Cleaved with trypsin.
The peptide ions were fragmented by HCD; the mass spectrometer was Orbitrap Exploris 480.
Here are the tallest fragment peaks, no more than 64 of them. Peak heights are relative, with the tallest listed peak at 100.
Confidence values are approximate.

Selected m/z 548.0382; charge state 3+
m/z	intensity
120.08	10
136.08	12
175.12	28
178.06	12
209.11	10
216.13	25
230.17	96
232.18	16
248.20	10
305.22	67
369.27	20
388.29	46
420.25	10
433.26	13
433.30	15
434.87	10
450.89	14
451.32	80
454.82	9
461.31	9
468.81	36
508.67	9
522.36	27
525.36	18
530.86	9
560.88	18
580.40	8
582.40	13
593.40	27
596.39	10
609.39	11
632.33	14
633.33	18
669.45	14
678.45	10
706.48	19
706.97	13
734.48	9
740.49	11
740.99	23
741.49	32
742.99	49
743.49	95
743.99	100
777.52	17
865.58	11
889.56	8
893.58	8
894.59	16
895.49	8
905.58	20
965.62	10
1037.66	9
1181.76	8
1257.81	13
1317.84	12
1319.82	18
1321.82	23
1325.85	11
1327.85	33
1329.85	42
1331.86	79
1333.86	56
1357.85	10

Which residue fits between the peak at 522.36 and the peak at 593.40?
The spacing comes out at 71.04. That corresponds to alanine (A), residue mass 71.04.

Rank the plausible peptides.
#1 (tmtpro)-K(tmtpro)QALAAK(tmtpro) (almost certain)

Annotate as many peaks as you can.
451.32: y1; 522.36: y2; 593.40: y3; 706.48: y4; 777.52: y5; 905.58: y6; 369.27: b1(2+); 865.58: b2; 433.30: b2(2+); 468.81: b3(2+); 525.36: b4(2+); 560.88: b5(2+); 596.39: b6(2+); 305.22: whole tag

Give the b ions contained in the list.
b1, b2, b3, b4, b5 and b6.

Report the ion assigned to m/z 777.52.
m/z 777.52 is due to y5, that is, the last 5 residues (ALAAK), charge 1+.

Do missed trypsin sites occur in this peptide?
The missed-cleavage count is 1, with no cut after K1.

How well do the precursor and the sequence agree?
Calculation gives m/z 548.0326, hence an error of +10.3 ppm.